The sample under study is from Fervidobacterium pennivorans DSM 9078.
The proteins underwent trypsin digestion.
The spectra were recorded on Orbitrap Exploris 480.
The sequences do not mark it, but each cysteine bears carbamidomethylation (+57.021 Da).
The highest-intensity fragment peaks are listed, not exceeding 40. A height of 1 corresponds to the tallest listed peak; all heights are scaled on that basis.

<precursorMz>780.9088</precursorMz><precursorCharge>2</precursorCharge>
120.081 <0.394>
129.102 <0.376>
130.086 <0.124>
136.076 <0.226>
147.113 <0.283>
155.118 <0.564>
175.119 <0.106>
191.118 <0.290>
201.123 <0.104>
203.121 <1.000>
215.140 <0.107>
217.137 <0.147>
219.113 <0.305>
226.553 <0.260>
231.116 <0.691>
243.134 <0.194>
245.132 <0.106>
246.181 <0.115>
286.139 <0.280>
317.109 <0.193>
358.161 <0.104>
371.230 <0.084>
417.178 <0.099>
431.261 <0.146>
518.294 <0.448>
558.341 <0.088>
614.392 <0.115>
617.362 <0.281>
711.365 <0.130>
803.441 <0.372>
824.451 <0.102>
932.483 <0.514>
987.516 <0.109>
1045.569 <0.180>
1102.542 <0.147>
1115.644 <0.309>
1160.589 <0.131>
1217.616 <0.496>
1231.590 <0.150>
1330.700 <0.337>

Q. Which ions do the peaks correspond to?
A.
* 147.113 = y1
* 246.181 = y2
* 431.261 = y4
* 518.294 = y5
* 617.362 = y6
* 803.441 = y7
* 932.483 = y8
* 1045.569 = y9
* 1160.589 = y10
* 1217.616 = y11
* 1330.700 = y12
* 231.116 = b2
* 129.102 = y1-H2O
* 130.086 = y1-NH3
* 203.121 = a2
* 215.140 = int. IE-CO
* 217.137 = int. ML-CO
* 243.134 = int. IE
* 245.132 = int. ML
* 286.139 = int. LGD
* 358.161 = int. DIE
* 417.178 = int. MLGD

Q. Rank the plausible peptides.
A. VMLGDIEWVSGQVK - 99%
Likely interfering peptide: AFLEDYLTTYAQK, 2+, precursor 781.89. Ions: b2 219.113, y6 711.365, y7 824.451, y8 987.516, y9 1102.542, y10 1231.590